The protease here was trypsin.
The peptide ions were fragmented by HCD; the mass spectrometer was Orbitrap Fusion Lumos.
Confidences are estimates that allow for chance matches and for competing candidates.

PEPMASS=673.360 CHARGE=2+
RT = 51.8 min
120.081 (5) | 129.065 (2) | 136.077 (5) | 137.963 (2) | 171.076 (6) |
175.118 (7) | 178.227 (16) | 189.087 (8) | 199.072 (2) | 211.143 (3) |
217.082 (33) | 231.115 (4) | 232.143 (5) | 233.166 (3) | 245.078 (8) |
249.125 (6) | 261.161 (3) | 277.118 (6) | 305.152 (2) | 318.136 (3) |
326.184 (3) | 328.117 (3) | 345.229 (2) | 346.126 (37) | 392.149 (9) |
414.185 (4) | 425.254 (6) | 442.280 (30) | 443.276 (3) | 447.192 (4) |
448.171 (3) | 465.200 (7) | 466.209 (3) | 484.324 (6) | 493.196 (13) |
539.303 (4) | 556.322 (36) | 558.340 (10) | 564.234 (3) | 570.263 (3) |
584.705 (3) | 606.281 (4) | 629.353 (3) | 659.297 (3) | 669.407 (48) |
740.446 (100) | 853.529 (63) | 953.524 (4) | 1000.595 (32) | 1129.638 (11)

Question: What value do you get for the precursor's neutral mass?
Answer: Result 1344.705 Da; calc: (m/z − 1.00728) × 2.

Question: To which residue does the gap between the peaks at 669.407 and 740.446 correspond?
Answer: Peak-to-peak difference 71.039; matches alanine (A), residue mass 71.037.

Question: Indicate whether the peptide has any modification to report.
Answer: No modifications to list.

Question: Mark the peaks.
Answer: 175.12 = y1+, 232.14 = y2+, 345.23 = y3+, 442.28 = y4+, 556.32 = y5+, 669.41 = y6+, 740.45 = y7+, 853.53 = y8+, 1000.60 = y9+, 1129.64 = y10+, 217.08 = b2+, 346.13 = b3+, 493.20 = b4+, 606.28 = b5+, 425.25 = y4-NH3+, 539.30 = y5-NH3+, 199.07 = b2-H2O+, 328.12 = b3-H2O+, 189.09 = a2+, 318.14 = a3+, 465.20 = a4+, 211.14 = PL internal, 233.17 = FL-CO internal, 245.08 = DE internal, 249.13 = EF-CO internal, 261.16 = FL internal, 277.12 = EF internal, 392.15 = DEF internal, 120.08 = F immonium

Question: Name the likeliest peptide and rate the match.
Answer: {"TDEFLALNPLGR": "99%"}

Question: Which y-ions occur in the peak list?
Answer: y1, y2, y3, y4, y5, y6, y7, y8, y9 and y10.

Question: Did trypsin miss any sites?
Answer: No.